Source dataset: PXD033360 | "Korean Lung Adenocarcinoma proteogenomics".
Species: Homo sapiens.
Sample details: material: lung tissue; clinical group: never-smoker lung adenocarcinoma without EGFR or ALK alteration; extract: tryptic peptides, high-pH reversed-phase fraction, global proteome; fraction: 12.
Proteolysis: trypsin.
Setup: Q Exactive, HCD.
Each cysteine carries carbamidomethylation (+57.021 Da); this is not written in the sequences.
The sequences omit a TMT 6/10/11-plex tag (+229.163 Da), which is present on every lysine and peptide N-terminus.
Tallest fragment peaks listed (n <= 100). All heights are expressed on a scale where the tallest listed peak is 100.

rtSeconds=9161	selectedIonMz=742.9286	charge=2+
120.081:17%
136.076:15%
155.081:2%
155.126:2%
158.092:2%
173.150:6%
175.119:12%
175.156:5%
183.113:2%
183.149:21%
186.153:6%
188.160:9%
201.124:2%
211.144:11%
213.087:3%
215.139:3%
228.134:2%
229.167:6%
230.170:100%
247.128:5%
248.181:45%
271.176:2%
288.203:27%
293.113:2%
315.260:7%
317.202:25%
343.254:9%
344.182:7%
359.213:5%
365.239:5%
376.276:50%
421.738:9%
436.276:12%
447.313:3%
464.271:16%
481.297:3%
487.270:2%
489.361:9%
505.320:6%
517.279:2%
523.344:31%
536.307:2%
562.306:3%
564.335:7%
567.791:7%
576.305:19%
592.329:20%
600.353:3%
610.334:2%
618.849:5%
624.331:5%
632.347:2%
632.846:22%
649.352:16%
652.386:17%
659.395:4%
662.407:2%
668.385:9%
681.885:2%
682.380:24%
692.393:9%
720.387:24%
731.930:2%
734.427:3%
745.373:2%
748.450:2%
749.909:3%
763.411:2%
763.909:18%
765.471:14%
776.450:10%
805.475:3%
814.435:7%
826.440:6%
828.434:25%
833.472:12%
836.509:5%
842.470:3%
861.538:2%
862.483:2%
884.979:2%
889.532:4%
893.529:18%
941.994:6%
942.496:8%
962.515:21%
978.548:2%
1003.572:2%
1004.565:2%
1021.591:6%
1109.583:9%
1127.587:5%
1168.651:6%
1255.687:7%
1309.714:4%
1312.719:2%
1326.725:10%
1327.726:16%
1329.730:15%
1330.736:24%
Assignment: SFQGALEFK - 0.99
Intensity explained: 44%
Cleavages seen: 8 of 8
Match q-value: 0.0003
Organism: Homo sapiens
Order taken from the database: none
Fragment matches: cleaved tag 230.170; y1 376.276; y2 523.344; b1 317.202; b5 720.387; b7 962.515; b3 592.329; y6 893.529; F immonium 120.081; y3 652.386; b2 464.271; b4 649.352; y4 765.471; a2 436.276; b6 833.472; b8 1109.583; a5 692.393; a3 564.335; y7 1021.591; y8 1168.651; y5 836.509; a6 805.475; y7-NH3 1004.565; y7-H2O 1003.572; y4-NH3 748.450